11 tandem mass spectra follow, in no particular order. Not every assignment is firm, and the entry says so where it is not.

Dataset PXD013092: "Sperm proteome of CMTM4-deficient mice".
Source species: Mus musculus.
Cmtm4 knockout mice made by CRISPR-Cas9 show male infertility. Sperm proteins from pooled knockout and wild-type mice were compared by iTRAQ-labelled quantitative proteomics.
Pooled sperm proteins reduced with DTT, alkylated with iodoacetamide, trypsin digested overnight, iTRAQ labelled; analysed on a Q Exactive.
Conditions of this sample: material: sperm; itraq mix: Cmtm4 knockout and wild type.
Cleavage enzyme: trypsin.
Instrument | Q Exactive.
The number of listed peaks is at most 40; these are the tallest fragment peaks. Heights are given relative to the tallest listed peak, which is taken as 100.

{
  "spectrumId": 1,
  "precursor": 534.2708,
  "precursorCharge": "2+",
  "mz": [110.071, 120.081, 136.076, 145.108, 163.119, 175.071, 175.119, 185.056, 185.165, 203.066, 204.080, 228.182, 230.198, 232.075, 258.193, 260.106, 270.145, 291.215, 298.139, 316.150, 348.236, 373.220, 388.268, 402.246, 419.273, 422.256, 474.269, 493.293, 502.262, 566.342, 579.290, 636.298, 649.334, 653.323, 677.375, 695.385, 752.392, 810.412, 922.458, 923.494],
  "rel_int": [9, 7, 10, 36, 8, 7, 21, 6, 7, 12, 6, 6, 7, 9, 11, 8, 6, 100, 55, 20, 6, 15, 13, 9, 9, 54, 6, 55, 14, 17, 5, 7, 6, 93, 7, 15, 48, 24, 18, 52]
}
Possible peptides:
#1 DSIVC[Carbamidomethyl]AMK[iTRAQ4plex] (near certain)
Formula: C41[13C]3H78N11[15N]O14S2
Annotation:
- 145.108: intact tag
- 175.071: a2
- 185.056: b2-H2O
- 203.066: b2
- 204.080: int. C[Carbamidomethyl]A-CO
- 232.075: int. C[Carbamidomethyl]A
- 260.106: int. VC[Carbamidomethyl]
- 291.215: y1
- 298.139: b3-H2O
- 316.150: b3
- 422.256: y2
- 493.293: y3
- 636.298: y4-NH3
- 653.323: y4
- 752.392: y5

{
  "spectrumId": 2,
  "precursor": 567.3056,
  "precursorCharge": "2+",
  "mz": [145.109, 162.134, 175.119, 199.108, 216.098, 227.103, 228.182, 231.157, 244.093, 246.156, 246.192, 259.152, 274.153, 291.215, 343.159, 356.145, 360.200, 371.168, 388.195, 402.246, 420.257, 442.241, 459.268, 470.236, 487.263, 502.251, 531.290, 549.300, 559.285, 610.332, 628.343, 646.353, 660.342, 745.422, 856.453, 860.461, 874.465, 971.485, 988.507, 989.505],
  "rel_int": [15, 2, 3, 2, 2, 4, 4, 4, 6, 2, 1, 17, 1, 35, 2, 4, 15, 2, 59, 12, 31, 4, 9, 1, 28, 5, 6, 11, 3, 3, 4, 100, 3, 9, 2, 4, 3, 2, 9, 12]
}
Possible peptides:
#1 [iTRAQ4plex]-NEVPEEK[iTRAQ4plex] picked at isotope +1 (very likely)
Formula: C43[13C]6H81N11[15N]2O17
Annotation:
- 145.109: intact tag
- 199.108: int. PE-CO
- 227.103: int. PE
- 231.157: a1
- 259.152: b1
- 291.215: y1
- 356.145: int. PEE
- 360.200: a2
- 371.168: b2-NH3
- 388.195: b2
- 402.246: y2-H2O
- 420.257: y2
- 459.268: a3
- 470.236: b3-NH3
- 487.263: b3
- 531.290: y3-H2O
- 549.300: y3
- 628.343: y4-H2O
- 646.353: y4
- 745.422: y5
- 856.453: y6-H2O
- 874.465: y6

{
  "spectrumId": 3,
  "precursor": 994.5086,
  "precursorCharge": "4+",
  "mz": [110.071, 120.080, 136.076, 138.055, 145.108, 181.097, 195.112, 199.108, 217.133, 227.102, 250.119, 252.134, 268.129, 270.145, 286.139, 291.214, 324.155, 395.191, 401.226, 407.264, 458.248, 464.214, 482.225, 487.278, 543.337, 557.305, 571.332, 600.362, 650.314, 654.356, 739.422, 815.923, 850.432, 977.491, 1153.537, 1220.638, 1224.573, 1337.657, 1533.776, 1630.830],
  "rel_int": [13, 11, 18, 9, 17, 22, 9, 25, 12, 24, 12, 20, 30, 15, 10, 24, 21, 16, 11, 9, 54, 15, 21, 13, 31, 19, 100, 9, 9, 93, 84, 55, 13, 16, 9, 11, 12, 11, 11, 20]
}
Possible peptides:
#1 [iTRAQ4plex]-AGQGIPAPPEASPTAVPEPSTPFPPVLASGMSHPPPTSR picked at isotope +1 (very likely)
Formula: C175[13C]3H277N46[15N]O54S
Annotation:
- 110.071: immonium H
- 120.080: immonium F
- 145.108: intact tag
- 181.097: int. PT-H2O
- 195.112: int. PP
- 199.108: int. PT
- 227.102: int. PE
- 252.134: int. PTA-H2O
- 268.129: int. SPT-H2O
- 270.145: int. PTA
- 286.139: int. SPT
- 324.155: int. PPE
- 395.191: int. APPE
- 401.226: b3
- 407.264: int. PPVL
- 458.248: b4
- 482.225: int. PPEAS
- 543.337: a5
- 557.305: y5
- 571.332: b5
- 654.356: y6
- 739.422: b7
- 815.923: y16++
- 1153.537: y11
- 1220.638: b12
- 1224.573: y12
- 1337.657: y13
- 1533.776: y15
- 1630.830: y16

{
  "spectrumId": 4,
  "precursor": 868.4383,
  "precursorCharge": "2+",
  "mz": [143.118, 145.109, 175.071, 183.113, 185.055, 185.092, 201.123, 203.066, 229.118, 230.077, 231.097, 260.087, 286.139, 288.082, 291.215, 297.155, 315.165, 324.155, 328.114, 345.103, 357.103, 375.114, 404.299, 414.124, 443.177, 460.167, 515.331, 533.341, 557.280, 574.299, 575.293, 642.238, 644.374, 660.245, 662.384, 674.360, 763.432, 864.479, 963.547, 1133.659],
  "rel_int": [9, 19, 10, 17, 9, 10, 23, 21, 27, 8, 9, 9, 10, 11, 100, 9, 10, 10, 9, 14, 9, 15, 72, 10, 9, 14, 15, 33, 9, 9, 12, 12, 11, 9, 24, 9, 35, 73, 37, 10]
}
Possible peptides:
#1 IDSDGDGLVTTEELK[iTRAQ4plex] (near certain)
Formula: C70[13C]3H122N17[15N]O30
Annotation:
- 145.109: intact tag
- 175.071: int. DS-CO
- 185.055: int. DS-H2O
- 201.123: a2
- 203.066: int. DS
- 229.118: b2
- 230.077: int. GDG
- 231.097: int. TE
- 260.087: int. SDG
- 286.139: int. DGL
- 288.082: int. DGD
- 291.215: y1
- 345.103: int. DGDG
- 375.114: int. DSDG
- 404.299: y2
- 515.331: y3-H2O
- 533.341: y3
- 642.238: b7-H2O
- 644.374: y4-H2O
- 660.245: b7
- 662.384: y4
- 763.432: y5
- 864.479: y6
- 963.547: y7
- 1133.659: y9

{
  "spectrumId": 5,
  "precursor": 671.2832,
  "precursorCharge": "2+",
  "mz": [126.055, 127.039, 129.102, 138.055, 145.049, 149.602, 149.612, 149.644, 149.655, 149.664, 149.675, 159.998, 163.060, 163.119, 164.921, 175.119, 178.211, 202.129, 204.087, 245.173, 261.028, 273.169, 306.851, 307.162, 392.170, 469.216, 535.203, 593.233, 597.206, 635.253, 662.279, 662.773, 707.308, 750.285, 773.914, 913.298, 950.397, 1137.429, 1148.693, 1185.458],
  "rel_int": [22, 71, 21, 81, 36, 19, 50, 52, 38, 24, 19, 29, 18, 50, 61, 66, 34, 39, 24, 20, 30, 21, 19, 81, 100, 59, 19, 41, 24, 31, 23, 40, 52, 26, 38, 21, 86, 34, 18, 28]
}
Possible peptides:
#1 [iTRAQ4plex]-GAPAEDQDC[Carbamidomethyl]GR + a sodium ion in place of a proton (+21.982 Da) (site open) (very likely)
Annotation:
- 175.119: y1
- 202.129: b1
- 245.173: a2
- 273.169: b2
- 392.170: y3
- 535.203: y9++
- 635.253: y5
- 662.279: parent-H2O++
- 662.773: parent-NH3++
- 707.308: b6
- 750.285: y6
- 950.397: b8

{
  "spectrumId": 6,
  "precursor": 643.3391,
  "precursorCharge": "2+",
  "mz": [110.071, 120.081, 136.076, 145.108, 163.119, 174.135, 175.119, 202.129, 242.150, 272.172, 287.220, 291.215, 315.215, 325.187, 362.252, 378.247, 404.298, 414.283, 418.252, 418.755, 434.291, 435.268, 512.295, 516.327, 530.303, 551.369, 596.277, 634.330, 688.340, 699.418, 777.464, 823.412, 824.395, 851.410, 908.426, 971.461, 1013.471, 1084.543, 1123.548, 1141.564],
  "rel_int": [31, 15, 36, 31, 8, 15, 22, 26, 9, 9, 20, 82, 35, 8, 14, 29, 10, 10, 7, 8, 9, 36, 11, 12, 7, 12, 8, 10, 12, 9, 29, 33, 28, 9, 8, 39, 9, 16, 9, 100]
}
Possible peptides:
#1 [iTRAQ4plex]-GLFD[Dehydrated]EYGSK[iTRAQ4plex] (likely)
#2 [iTRAQ4plex]-GLFDE[Dehydrated]YGSK[iTRAQ4plex] (long shot)
Annotation, assuming the first:
- 120.081: immonium F
- 136.076: immonium Y
- 145.108: intact tag
- 174.135: a1
- 202.129: b1
- 287.220: a2
- 291.215: y1
- 315.215: b2
- 378.247: y2
- 434.291: a3
- 435.268: y3
- 634.330: parent-H2O++
- 688.340: b5
- 823.412: a6
- 824.395: y6
- 851.410: b6
- 908.426: b7
- 971.461: y7
- 1084.543: y8

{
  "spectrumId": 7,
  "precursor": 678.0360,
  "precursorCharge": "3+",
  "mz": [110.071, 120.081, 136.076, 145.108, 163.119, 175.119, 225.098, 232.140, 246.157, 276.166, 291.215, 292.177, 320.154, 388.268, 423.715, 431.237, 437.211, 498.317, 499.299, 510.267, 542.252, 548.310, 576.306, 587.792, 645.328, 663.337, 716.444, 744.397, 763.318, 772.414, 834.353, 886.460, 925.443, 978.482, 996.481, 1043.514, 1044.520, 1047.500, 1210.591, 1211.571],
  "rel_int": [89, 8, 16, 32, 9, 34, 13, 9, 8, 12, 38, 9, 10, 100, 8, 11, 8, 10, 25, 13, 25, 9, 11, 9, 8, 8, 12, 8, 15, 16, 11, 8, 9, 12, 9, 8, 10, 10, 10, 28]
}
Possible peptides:
#1 [iTRAQ4plex]-FFHSVTDSHLTVQPK[iTRAQ4plex] picked at isotope +1 (near certain)
Formula: C88[13C]6H143N23[15N]2O25
Annotation:
- 110.071: immonium H
- 120.081: immonium F
- 145.108: intact tag
- 225.098: int. HS
- 291.215: y1
- 292.177: b1
- 388.268: y2
- 498.317: y3-H2O
- 499.299: y3-NH3
- 548.310: a3
- 576.306: b3
- 645.328: b4-H2O
- 663.337: b4
- 716.444: y5
- 744.397: b5-H2O
- 978.482: b7
- 1047.500: b8-H2O

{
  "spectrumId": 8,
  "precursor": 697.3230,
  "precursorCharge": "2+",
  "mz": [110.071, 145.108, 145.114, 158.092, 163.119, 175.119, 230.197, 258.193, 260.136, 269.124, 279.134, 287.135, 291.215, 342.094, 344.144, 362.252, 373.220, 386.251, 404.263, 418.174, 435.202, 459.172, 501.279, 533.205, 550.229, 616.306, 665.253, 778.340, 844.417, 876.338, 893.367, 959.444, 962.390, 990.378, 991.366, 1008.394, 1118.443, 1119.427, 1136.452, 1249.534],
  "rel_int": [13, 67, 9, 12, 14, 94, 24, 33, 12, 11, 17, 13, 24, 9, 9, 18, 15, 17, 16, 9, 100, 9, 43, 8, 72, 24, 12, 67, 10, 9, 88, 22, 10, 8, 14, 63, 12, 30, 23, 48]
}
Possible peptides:
#1 [iTRAQ4plex]-LQN[Deamidated]DLDDMER (near certain)
Formula: C53[13C]3H92N15[15N]O23S
Annotation:
- 145.108: intact tag
- 158.092: y1-NH3
- 175.119: y1
- 230.197: a1
- 258.193: b1
- 287.135: y2-NH3
- 344.144: int. N[Deamidated]DL
- 386.251: b2
- 418.174: y3-NH3
- 435.202: y3
- 459.172: int. N[Deamidated]DLD
- 501.279: b3
- 533.205: y4-NH3
- 550.229: y4
- 616.306: b4
- 665.253: y5
- 778.340: y6
- 844.417: b6
- 876.338: y7-NH3
- 893.367: y7
- 959.444: b7
- 990.378: y8-H2O
- 991.366: y8-NH3
- 1008.394: y8
- 1118.443: y9-H2O
- 1119.427: y9-NH3
- 1136.452: y9

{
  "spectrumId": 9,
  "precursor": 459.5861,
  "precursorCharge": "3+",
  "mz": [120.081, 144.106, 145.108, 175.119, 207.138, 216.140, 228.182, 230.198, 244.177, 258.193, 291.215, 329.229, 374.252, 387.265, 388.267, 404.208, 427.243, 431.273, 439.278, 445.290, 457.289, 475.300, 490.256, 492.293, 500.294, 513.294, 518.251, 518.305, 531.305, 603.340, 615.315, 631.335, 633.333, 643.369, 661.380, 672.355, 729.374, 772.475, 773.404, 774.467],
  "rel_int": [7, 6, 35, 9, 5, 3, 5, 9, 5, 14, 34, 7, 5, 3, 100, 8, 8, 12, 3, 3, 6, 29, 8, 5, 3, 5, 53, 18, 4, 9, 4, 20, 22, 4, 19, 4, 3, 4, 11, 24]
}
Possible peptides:
#1 [iTRAQ4plex]-VC[Carbamidomethyl]NLIDSGT[Dehydrated]K[iTRAQ4plex] (very likely)
Formula: C53[13C]6H101N15[15N]2O18S
Annotation:
- 145.108: intact tag
- 207.138: y3-H2O++
- 216.140: y3++
- 244.177: b1
- 291.215: y1
- 374.252: y2
- 404.208: b2
- 431.273: y3
- 490.256: a3
- 500.294: y4-H2O
- 518.251: b3
- 518.305: y4
- 603.340: a4
- 615.315: y5-H2O
- 631.335: b4
- 633.333: y5

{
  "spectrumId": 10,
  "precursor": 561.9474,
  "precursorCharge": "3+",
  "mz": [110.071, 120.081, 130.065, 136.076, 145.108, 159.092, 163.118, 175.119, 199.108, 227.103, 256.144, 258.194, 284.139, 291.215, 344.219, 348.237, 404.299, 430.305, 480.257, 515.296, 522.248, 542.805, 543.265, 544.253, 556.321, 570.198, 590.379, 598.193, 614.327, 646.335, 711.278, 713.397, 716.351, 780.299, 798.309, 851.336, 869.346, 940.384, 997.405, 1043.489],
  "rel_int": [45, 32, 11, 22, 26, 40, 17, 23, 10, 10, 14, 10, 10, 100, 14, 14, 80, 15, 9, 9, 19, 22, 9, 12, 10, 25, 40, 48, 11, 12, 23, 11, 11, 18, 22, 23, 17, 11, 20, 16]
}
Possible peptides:
#1 [iTRAQ4plex]-VTWDSSFC[Carbamidomethyl]AVNPR picked at isotope +1 (toss-up)
Annotation:
- 120.081: immonium F
- 145.108: intact tag
- 159.092: immonium W
- 175.119: y1
- 556.321: y5
- 646.335: b4
- 716.351: y6

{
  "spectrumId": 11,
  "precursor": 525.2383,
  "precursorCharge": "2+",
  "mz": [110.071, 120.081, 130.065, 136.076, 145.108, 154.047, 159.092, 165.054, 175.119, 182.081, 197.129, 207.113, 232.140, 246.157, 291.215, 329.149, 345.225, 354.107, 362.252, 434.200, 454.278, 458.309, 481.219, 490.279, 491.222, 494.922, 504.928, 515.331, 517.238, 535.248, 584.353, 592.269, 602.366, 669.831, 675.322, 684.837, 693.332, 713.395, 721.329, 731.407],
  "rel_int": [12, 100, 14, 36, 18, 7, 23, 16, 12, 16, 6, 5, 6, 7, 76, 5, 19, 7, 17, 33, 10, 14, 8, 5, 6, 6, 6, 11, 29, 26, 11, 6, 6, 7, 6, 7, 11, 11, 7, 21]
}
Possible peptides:
#1 [iTRAQ4plex]-SSDTWFY (very likely)
Formula: C47[13C]3H64N9[15N]O15
Annotation:
- 120.081: immonium F
- 136.076: immonium Y
- 145.108: intact tag
- 159.092: immonium W
- 182.081: y1
- 232.140: b1
- 329.149: y2
- 434.200: b3
- 517.238: b4-H2O
- 535.248: b4
- 693.332: a5
- 721.329: b5